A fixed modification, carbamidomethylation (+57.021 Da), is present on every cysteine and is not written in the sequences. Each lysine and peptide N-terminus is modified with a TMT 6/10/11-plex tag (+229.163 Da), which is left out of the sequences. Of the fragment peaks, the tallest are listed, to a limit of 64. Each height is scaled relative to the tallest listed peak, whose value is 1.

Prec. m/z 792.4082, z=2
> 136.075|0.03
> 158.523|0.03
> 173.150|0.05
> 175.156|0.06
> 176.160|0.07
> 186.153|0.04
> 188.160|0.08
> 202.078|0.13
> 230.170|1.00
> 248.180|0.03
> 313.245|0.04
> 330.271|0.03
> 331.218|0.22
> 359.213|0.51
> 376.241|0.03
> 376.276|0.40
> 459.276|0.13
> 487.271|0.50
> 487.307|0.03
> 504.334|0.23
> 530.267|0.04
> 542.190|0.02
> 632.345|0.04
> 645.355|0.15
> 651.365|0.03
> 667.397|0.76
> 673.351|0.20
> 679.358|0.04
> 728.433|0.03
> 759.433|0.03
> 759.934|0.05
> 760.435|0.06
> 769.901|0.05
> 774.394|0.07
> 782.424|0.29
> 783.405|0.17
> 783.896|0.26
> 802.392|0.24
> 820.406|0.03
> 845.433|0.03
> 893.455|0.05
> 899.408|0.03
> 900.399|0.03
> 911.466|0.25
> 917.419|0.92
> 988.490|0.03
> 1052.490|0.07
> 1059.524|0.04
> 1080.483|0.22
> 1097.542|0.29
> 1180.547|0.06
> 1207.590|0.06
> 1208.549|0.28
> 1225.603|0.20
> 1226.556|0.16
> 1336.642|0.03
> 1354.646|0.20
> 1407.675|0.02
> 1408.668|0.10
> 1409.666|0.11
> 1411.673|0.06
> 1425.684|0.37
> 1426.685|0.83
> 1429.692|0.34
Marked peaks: 376.28 [y1+ +K] | 504.33 [y2+ +Q] | 667.40 [y3+ +Y] | 782.42 [y4+ +D] | 911.47 [y5+ +E] | 1097.54 [y6+ +W] | 1225.60 [y7+ +Q] | 359.21 [b1+ +E] | 487.27 [b2+ +Q] | 673.35 [b3+ +W] | 802.39 [b4+ +E] | 917.42 [b5+ +D] | 1080.48 [b6+ +Y] | 1208.55 [b7+ +Q] | 487.31 [y2-NH3+] | 893.46 [y5-H2O+] | 1207.59 [y7-H2O+] | 899.41 [b5-H2O+] | 900.40 [b5-NH3+] | 331.22 [a1+] | 459.28 [a2+] | 645.36 [a3+] | 774.39 [a4+] | 1052.49 [a6+] | 1180.55 [a7+] | 783.41 [prec-H2O++] | 783.90 [prec-NH3++] | 136.08 [imm Y] | 230.17 [tag ion]
Candidate peptides:
  EQWEDYQK [0.99]
Modifications: only the fixed ones; Monoisotopic mass: 1582.8033 Da; Precursor error: -0.9 ppm; Intensity explained: 70%; Bonds covered: 7 of 7; Measured neutral mass: 1582.802 Da; Order not fixed by the main ion series: none

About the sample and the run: Sample from Chryseobacterium sp. P567. Experimental condition: strain: WX1; material: cells; time: 24 h; medium: doxycycline degradation medium. Proteins were subjected to digestion with trypsin. Spectra were recorded on Orbitrap Exploris 480 using HCD fragmentation.